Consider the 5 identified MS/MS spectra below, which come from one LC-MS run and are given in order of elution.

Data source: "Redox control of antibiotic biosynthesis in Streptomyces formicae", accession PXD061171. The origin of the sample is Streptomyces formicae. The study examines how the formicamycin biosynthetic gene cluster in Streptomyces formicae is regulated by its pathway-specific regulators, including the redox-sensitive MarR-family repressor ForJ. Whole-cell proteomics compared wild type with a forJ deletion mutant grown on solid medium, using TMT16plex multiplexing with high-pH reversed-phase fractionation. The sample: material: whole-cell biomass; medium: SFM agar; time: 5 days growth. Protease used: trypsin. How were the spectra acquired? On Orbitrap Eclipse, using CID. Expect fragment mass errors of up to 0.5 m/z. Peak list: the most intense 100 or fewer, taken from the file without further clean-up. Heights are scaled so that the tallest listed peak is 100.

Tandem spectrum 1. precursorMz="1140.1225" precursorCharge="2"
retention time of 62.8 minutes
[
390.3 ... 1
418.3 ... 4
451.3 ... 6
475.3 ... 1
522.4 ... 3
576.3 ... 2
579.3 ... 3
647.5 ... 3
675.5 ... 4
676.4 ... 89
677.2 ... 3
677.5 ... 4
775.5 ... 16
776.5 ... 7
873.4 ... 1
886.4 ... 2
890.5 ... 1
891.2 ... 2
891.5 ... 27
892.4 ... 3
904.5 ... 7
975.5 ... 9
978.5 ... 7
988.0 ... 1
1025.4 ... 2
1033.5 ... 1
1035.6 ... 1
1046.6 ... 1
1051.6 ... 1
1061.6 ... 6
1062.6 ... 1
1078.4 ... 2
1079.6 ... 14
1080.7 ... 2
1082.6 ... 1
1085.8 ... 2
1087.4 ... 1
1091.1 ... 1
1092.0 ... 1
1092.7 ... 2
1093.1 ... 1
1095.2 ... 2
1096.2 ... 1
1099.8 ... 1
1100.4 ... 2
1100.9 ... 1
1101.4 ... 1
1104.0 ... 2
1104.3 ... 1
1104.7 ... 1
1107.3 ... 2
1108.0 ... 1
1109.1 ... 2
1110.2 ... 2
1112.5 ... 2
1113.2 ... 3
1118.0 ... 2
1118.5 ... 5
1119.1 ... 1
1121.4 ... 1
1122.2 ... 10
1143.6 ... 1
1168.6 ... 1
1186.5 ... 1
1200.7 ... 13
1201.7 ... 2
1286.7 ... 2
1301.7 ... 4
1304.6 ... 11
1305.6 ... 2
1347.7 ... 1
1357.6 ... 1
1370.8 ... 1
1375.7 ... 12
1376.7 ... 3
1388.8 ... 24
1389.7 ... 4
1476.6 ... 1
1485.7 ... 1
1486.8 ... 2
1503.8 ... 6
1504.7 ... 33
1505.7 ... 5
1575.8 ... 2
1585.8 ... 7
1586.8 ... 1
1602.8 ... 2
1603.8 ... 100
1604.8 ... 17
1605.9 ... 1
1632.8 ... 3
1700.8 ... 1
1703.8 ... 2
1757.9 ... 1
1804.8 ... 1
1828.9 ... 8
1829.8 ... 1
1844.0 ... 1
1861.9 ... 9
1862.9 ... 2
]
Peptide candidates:
* [+304.2071]-IGTAEDSTGPAAEVPGAK[+304.2071] (confidence 0.99)
Chemical formula: C86[13C]14H165N21[15N]4O34
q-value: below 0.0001
Assignments:
- 418.3: b1
- 451.3: y1
- 522.4: y2
- 579.3: y3
- 647.5: b4
- 676.4: y4
- 775.5: y5
- 776.5: b5
- 891.5: b6
- 892.4: b6 isotope
- 904.5: y6
- 975.5: y7
- 978.5: b7
- 1061.6: b8-H2O
- 1062.6: b8-H2O isotope
- 1079.6: b8
- 1080.7: b8 isotope
- 1118.5: b9-H2O
- 1200.7: y10
- 1201.7: y10 isotope
- 1301.7: y11
- 1304.6: b11
- 1305.6: b11 isotope
- 1375.7: b12
- 1376.7: b12 isotope
- 1388.8: y12
- 1389.7: y12 isotope
- 1503.8: y13
- 1504.7: b13
- 1505.7: b13 isotope
- 1575.8: a14
- 1585.8: b14-H2O
- 1586.8: b14-H2O isotope
- 1603.8: b14
- 1604.8: b14 isotope
- 1632.8: y14
- 1703.8: y15
- 1828.9: b17
- 1829.8: b17 isotope
- 1861.9: y17
- 1862.9: y17 isotope

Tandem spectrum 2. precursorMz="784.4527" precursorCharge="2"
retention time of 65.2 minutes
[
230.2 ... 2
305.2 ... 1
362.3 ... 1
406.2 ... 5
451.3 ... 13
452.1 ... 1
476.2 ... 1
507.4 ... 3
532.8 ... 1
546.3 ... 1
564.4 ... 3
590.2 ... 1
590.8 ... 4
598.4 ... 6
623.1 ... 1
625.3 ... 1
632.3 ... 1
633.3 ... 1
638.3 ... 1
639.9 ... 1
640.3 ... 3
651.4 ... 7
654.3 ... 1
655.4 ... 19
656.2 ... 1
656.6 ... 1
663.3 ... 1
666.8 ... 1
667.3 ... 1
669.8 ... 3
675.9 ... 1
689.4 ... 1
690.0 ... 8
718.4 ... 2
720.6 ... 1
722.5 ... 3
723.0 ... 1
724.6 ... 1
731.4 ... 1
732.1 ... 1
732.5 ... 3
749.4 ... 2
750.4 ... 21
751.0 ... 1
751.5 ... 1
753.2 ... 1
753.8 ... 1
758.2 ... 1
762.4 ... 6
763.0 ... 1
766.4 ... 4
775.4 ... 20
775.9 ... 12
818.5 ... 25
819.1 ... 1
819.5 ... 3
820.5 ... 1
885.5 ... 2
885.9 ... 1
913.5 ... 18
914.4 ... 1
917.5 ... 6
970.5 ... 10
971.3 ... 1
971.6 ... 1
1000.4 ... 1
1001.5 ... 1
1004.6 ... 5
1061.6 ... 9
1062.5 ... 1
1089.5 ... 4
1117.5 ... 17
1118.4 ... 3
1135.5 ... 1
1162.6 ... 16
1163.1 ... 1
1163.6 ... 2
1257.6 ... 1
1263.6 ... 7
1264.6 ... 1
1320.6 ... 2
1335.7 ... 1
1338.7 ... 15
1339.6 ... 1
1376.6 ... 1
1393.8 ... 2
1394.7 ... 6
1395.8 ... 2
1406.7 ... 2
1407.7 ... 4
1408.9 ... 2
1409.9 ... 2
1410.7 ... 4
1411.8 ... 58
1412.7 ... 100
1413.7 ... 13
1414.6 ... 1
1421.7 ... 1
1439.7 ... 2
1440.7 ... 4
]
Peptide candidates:
* [+304.2071]-TTGSVYGFK[+304.2071] (confidence 0.99)
Chemical formula: C60[13C]14H116N12[15N]4O20
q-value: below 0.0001
Assignments:
- 406.2: b1
- 451.3: y1
- 507.4: b2
- 564.4: b3
- 598.4: y2
- 651.4: b4
- 655.4: y3
- 722.5: a5
- 732.5: b5-H2O
- 750.4: b5
- 775.4: p-H2O 2+
- 818.5: y4
- 913.5: b6
- 914.4: b6 isotope
- 917.5: y5
- 970.5: b7
- 1004.6: y6
- 1061.6: y7
- 1062.5: y7 isotope
- 1089.5: a8
- 1117.5: b8
- 1118.4: b8 isotope
- 1162.6: y8

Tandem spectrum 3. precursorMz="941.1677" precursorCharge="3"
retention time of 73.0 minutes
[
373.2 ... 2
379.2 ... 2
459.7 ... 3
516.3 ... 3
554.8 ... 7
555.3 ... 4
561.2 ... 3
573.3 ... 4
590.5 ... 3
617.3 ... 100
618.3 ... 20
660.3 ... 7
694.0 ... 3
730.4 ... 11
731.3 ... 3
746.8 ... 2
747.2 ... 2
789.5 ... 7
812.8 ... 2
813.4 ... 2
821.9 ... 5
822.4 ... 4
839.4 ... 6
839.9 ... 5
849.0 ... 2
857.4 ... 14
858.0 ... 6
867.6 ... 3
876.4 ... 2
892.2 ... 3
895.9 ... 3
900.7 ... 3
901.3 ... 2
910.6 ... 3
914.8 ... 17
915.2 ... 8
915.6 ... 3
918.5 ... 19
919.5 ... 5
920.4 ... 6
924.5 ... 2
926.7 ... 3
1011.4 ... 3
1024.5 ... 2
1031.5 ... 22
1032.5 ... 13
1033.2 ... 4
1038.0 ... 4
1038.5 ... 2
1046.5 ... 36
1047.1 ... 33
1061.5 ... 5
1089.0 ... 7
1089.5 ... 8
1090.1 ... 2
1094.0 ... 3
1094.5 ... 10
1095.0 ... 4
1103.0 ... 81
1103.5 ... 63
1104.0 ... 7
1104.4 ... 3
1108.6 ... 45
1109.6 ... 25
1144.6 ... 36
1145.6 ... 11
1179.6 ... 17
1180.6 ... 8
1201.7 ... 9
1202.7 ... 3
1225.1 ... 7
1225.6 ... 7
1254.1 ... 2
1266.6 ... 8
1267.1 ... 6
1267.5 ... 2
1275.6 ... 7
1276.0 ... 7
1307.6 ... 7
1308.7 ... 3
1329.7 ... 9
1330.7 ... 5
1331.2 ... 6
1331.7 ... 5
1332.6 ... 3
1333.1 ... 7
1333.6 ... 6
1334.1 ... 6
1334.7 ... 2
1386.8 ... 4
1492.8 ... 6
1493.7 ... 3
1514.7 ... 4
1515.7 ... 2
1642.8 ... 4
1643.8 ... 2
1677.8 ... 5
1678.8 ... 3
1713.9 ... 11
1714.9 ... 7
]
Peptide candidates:
* [+304.2071]-QQVEEIIGQGQQAPSGHIPFTPR (confidence 0.99)
Chemical formula: C118[13C]7H198N34[15N]2O38
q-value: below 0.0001
Assignments:
- 373.2: y3
- 561.2: b2
- 617.3: y5
- 618.3: y5 isotope
- 660.3: b3
- 730.4: y6
- 731.3: y6 isotope
- 789.5: b4
- 821.9: b12 2+
- 839.4: y16 2+
- 857.4: b13 2+
- 867.6: y7
- 895.9: y17 2+
- 918.5: b5
- 919.5: b5 isotope
- 924.5: y8
- 1011.4: y9
- 1031.5: b6
- 1032.5: b6 isotope
- 1046.5: b17 2+
- 1094.5: b18-H2O 2+ or b18-NH3 2+
- 1103.0: b18 2+
- 1108.6: y10
- 1109.6: y10 isotope
- 1144.6: b7
- 1145.6: b7 isotope
- 1179.6: y11
- 1180.6: y11 isotope
- 1201.7: b8
- 1202.7: b8 isotope
- 1225.1: b20 2+
- 1307.6: y12
- 1308.7: y12 isotope
- 1329.7: b9
- 1330.7: b9 isotope
- 1386.8: b10
- 1492.8: y14
- 1493.7: y14 isotope
- 1514.7: b11
- 1515.7: b11 isotope
- 1642.8: b12
- 1643.8: b12 isotope
- 1677.8: y16
- 1678.8: y16 isotope
- 1713.9: b13
- 1714.9: b13 isotope

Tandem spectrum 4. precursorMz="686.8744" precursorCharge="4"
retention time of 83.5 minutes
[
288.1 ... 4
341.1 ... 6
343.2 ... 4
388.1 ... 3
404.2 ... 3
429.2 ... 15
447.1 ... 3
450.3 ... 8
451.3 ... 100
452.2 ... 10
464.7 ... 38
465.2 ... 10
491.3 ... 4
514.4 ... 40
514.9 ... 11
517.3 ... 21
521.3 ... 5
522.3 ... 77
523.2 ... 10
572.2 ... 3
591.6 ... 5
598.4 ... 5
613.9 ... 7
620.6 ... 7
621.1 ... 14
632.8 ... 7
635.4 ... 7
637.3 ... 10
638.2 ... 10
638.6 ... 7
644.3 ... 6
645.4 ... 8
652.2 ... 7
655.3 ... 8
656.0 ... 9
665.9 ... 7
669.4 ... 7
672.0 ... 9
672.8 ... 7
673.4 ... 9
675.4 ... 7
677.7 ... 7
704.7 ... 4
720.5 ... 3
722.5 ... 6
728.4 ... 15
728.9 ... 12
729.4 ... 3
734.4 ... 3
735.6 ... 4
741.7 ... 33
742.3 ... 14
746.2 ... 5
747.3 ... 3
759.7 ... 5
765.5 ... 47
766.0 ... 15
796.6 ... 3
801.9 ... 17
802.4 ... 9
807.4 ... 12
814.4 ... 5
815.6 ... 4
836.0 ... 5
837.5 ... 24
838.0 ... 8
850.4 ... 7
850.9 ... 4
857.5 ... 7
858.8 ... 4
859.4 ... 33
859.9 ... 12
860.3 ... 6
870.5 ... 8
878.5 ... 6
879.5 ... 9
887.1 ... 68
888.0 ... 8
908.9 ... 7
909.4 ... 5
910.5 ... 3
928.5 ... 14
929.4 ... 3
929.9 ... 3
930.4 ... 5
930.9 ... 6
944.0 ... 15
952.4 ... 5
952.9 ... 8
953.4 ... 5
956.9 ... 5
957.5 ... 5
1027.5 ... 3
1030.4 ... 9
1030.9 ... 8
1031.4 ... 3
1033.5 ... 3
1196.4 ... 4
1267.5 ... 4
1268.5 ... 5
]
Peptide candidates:
* [+304.2071]-VLPAGDAVDQNAFAVSAEYAK[+304.2071] (confidence 0.99)
Chemical formula: C111[13C]14H196N26[15N]4O38
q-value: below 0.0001
Assignments:
- 404.2: b1
- 429.2: b6 2+
- 451.3: y1
- 452.2: y1 isotope
- 464.7: b7 2+
- 514.4: b8 2+
- 517.3: b2
- 522.3: y2
- 523.2: y2 isotope
- 645.4: y9 2+
- 672.0: y10-H2O 2+
- 728.4: b12 2+
- 801.9: y12 2+ or b13 2+
- 814.4: y4
- 837.5: b14 2+
- 857.5: b6
- 859.4: y13 2+
- 887.1: b15 2+
- 908.9: y14 2+
- 928.5: b7
- 929.4: b7 isotope
- 930.4: b16 2+
- 1027.5: b8
- 1030.4: y17 2+ or b18 2+

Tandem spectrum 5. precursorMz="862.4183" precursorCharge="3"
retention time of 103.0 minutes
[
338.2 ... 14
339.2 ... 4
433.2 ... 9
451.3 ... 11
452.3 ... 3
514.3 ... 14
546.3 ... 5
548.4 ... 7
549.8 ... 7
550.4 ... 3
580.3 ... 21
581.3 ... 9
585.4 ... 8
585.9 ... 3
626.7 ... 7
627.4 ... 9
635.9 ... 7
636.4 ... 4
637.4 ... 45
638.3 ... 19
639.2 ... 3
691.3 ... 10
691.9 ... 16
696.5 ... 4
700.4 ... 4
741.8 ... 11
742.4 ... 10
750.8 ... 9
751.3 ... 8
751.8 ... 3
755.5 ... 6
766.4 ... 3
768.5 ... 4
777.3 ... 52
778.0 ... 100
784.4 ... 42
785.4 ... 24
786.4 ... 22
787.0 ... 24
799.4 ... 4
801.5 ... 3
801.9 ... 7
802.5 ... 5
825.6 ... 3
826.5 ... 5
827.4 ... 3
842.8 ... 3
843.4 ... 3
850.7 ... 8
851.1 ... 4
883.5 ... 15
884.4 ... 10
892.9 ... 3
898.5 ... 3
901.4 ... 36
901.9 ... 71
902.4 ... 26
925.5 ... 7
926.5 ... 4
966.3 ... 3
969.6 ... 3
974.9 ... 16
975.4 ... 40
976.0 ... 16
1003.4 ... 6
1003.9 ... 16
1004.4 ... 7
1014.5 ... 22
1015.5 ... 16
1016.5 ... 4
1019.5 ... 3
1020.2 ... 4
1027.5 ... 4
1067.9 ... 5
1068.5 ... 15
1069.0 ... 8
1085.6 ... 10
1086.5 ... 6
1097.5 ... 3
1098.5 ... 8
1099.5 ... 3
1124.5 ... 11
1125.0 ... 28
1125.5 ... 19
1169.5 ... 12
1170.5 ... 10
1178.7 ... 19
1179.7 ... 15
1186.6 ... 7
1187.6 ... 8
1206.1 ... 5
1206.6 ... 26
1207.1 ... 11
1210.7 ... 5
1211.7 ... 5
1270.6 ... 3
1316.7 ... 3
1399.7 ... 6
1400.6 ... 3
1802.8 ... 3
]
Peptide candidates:
* [+304.2071]-YDLSEDAATETAMVFGELYR (confidence 0.99)
Chemical formula: C108[13C]7H174N24[15N]2O39S
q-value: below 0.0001
Assignments:
- 338.2: y2
- 451.3: y3
- 452.3: y3 isotope
- 514.3: b6 2+
- 580.3: y4
- 581.3: y4 isotope
- 637.4: y5
- 638.3: y5 isotope
- 691.3: b10-H2O 2+
- 696.5: b3
- 741.8: b11-H2O 2+
- 750.8: b11 2+
- 755.5: a4
- 777.3: b12-H2O 2+
- 784.4: y6
- 785.4: y6 isotope
- 883.5: y7
- 884.4: y7 isotope
- 901.4: b14 2+
- 975.4: b15 2+
- 1003.9: b16 2+
- 1014.5: y8
- 1015.5: y8 isotope
- 1027.5: b6
- 1067.9: b17 2+
- 1085.6: y9
- 1086.5: y9 isotope
- 1098.5: b7
- 1099.5: b7 isotope
- 1125.0: b18 2+
- 1169.5: b8
- 1170.5: b8 isotope
- 1186.6: y10
- 1206.1: b19 2+
- 1270.6: b9
- 1399.7: b10
- 1400.6: b10 isotope
- 1802.8: y16